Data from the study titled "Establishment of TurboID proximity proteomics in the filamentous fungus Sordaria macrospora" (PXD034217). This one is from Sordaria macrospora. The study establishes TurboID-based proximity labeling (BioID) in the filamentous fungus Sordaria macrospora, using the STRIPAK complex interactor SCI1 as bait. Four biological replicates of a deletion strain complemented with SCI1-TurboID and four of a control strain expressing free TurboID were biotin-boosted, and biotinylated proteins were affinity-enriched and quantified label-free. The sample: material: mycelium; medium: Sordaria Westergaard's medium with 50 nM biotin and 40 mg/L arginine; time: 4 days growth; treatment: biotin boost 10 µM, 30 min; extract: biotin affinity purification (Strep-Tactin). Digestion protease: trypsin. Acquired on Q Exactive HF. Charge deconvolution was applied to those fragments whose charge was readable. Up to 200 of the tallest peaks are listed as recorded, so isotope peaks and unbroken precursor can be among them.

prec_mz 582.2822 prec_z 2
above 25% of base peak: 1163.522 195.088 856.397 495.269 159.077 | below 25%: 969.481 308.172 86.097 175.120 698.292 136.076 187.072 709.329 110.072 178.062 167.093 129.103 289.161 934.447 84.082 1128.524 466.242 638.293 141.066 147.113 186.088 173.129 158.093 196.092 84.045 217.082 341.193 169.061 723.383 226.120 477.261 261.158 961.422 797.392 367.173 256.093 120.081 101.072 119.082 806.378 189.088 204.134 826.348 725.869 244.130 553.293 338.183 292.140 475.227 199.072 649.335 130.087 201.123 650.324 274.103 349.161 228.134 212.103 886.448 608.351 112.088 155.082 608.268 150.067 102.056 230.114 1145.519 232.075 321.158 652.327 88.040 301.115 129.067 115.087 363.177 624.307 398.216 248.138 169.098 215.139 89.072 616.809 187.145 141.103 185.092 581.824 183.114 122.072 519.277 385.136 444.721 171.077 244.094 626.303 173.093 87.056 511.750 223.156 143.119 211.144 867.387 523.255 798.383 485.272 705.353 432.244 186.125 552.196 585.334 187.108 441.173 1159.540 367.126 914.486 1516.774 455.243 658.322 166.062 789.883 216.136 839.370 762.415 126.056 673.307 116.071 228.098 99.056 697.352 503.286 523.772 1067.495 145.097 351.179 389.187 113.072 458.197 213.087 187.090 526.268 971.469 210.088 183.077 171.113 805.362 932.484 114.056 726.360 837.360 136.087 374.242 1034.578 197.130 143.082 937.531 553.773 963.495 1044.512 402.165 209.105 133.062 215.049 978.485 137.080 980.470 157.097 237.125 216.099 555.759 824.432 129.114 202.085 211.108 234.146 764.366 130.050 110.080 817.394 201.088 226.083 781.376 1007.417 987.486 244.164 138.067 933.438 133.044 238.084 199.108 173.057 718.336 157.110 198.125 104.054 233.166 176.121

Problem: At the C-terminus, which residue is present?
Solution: Arginine, i.e. R.

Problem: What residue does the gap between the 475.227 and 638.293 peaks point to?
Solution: For a gap of 163.066, the match is tyrosine (Y), with residue mass 163.063.

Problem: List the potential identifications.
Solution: GHIFAYGENR (99%)

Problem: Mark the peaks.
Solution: y1 = 175.120; y2 = 289.161; y4 = 475.227; y5 = 638.293; y6 = 709.329; y7 = 856.397; y8 = 969.481; y9²⁺ = 553.773; b2 = 195.088; b3 = 308.172; b4 = 455.243; y1-H2O = 157.110; y1-NH3 = 158.093; y4-NH3 = 458.197; y7-NH3 = 839.370; a2 = 167.093; internal GEN = 301.115; immonium E-H2O = 84.045; immonium L/I = 86.097; immonium N = 87.056; immonium E = 102.056; immonium H = 110.072; immonium R-NH3 = 112.088; immonium F = 120.081; immonium R = 129.114; immonium Y = 136.076; immonium Y+i = 137.080; y1+i = 176.121; b2+i = 196.092

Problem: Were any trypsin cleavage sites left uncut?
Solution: There are none.